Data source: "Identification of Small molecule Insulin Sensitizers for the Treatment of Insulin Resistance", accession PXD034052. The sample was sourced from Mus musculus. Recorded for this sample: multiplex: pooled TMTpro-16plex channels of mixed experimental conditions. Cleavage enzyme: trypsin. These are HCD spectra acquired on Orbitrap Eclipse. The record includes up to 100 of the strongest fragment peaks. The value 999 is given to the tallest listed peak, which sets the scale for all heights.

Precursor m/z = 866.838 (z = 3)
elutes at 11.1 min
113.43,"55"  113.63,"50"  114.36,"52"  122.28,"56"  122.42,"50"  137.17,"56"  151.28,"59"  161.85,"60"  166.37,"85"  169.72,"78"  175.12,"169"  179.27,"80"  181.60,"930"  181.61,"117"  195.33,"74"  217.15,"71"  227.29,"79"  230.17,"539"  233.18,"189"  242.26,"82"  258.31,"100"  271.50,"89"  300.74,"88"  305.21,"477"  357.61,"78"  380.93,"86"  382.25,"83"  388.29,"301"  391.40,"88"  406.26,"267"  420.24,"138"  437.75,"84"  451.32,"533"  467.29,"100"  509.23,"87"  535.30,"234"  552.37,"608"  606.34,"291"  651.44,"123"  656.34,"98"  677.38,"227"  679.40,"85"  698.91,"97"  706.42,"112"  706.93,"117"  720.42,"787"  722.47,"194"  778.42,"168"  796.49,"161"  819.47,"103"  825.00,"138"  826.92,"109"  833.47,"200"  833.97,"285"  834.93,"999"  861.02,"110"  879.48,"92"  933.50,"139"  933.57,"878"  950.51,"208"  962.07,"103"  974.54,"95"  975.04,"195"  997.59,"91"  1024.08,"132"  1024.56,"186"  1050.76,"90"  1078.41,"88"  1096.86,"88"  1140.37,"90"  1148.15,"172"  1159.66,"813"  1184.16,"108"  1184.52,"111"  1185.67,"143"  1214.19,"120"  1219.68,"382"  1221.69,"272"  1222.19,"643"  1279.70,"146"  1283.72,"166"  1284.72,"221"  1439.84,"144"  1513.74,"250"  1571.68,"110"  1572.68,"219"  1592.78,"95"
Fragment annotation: 305.21: tag ion; 406.26: b(1)+; 451.32: y(1)+; 467.29: y(6)++; 509.23: internal-PEPNA; 535.30: b(2)+; 552.37: y(2)+; 606.34: b(3)+; 651.44: y(3)+; 677.38: b(4)+; 720.42: b(9)++; 722.47: y(4)+; 778.42: b(5)+; 796.49: y(9)++; 825.00: y(10)++; 833.47: b(11)++; 833.97: b(11)++ 13C; 879.48: b(6)+; 933.57: y(6)+; 950.51: b(7)+; 974.54: b(14)++; 975.04: b(14)++ 13C; 1159.66: y(8)+; 1439.84: b(9)+
Possible identities:
1. [TMTpro]-TEAATTAGK[TMTpro]PEPNAVTK[TMTpro] [0.99]
Mods: a TMTpro tag on the N-terminus, a TMTpro tag on K9 and a TMTpro tag on K17
Formula: C95[13C]21H195N23[15N]6O36
Cleavages seen: 14 of 16
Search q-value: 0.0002
Measured neutral mass: 2597.492 Da
Stretches of unproven order: P10-E11, P12-N13